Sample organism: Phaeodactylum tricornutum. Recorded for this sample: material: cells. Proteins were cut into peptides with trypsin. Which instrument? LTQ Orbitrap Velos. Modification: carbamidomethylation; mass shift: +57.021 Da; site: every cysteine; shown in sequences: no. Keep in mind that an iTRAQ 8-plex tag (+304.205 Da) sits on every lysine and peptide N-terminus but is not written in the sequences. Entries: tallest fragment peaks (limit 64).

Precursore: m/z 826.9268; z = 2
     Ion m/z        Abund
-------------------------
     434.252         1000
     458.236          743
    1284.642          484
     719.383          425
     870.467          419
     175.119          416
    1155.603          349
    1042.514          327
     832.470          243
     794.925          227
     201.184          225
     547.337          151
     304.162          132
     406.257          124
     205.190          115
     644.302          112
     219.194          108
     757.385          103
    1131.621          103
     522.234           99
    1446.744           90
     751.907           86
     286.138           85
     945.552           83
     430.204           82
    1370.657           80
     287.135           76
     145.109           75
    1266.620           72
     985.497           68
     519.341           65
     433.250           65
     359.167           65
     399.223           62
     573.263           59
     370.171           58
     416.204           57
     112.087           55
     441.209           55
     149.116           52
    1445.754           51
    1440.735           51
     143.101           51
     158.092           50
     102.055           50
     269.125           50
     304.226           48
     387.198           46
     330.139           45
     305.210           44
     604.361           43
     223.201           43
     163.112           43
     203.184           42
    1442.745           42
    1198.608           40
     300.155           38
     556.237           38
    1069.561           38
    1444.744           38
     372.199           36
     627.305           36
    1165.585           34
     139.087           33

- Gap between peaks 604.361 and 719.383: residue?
  With a residue mass of 115.027, aspartate (D) matches the gap of 115.022.

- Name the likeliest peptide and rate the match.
  EIGDLIADAM[Oxidation]ER (very high)

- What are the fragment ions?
  102.055: imm(E), 112.087: imm(R-NH3), 158.092: y1-NH3, 175.119: y1, 286.138: internal IGD, 287.135: y2-NH3, 300.155: internal IAD, 304.162: y2, 305.210: intact tag, 387.198: y3-CH4SO, 399.223: internal IGDL, 406.257: a1, 434.252: b1, 458.236: y4-CH4SO, 519.341: a2, 522.234: y4, 547.337: b2, 573.263: y5-CH4SO, 604.361: b3, 644.302: y6-CH4SO, 719.383: b4, 757.385: y7-CH4SO, 794.925: p-CH4SO^2, 832.470: b5, 870.467: y8-CH4SO, 945.552: b6, 985.497: y9-CH4SO, 1042.514: y10-CH4SO, 1131.621: b8, 1155.603: y11-CH4SO

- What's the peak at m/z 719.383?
  The signal at m/z 719.383 corresponds to b4, namely the first 4 residues (EIGD), charge 1+.

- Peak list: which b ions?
  b1, b2, b3, b4, b5, b6 and b8.